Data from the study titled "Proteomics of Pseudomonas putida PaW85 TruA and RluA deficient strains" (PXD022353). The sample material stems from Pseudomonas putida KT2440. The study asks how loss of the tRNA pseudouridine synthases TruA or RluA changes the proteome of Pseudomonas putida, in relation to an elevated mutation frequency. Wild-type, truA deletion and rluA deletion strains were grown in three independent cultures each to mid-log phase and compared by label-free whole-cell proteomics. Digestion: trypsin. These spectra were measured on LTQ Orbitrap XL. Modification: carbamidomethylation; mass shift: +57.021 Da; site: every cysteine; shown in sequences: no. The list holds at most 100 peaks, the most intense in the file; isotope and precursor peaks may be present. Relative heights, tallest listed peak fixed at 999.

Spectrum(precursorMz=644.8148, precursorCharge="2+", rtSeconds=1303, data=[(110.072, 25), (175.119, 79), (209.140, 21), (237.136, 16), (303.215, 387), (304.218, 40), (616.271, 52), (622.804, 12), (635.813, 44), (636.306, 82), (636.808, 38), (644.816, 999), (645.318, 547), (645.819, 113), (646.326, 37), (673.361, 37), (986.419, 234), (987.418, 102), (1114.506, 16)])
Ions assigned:
175.119 → y1 +R
303.215 → y2 +K
673.361 → y6
616.271 → b5
986.419 → b9
1114.506 → b10 +K
635.813 → parent-H2O 2+
636.306 → parent-NH3 2+
644.816 → parent 2+
304.218 → y2 isotope
636.808 → parent-NH3 2+ isotope
645.318 → parent 2+ isotope
645.819 → parent 2+ 2nd isotope
646.326 → parent 2+ 3rd isotope
987.418 → b9 isotope
Proposed sequence: RTNEDGTPDKR, 90%
Theoretical neutral mass: 1287.6167 Da | Matched intensity: 97% | Protein: Uncharacterized protein (PP_0023, Q88RV6) | Species: Pseudomonas putida